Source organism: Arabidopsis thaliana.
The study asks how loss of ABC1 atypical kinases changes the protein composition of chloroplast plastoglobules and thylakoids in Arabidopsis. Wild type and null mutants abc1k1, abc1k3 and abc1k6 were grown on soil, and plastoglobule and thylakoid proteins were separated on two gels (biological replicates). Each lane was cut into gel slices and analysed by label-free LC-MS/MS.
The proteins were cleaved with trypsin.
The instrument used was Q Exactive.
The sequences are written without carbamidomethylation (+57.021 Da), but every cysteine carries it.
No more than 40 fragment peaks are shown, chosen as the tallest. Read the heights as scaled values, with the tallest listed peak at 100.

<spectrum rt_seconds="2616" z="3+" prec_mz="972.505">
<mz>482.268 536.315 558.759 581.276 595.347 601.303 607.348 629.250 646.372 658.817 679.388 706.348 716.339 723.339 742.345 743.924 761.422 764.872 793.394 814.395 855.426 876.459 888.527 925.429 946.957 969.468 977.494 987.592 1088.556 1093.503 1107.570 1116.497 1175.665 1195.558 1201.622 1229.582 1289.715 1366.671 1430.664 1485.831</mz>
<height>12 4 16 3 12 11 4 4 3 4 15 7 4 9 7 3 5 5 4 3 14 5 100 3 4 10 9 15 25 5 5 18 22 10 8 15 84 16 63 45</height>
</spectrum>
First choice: YCPHALINM[Oxidation]ISNPVNSTVPIAAEIFK - 0.99
Modified residues: oxidation on M9; Intensity explained: 75%; Bonds covered: 14 of 25; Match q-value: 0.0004; Measured neutral mass: 2914.493 Da
Interpreted peaks:
y4	536.315
b9++	558.759
int. PIAAEI	595.347
y5	607.348
b5	629.250
int. PHALIN	646.372
b11++	658.817
b6	742.345
b7	855.426
y8	888.527
b8	969.468
y9	987.592
b9	1116.497
y11	1175.665
b10	1229.582
y12	1289.715
b12-CH4SO	1366.671
b12	1430.664
y14	1485.831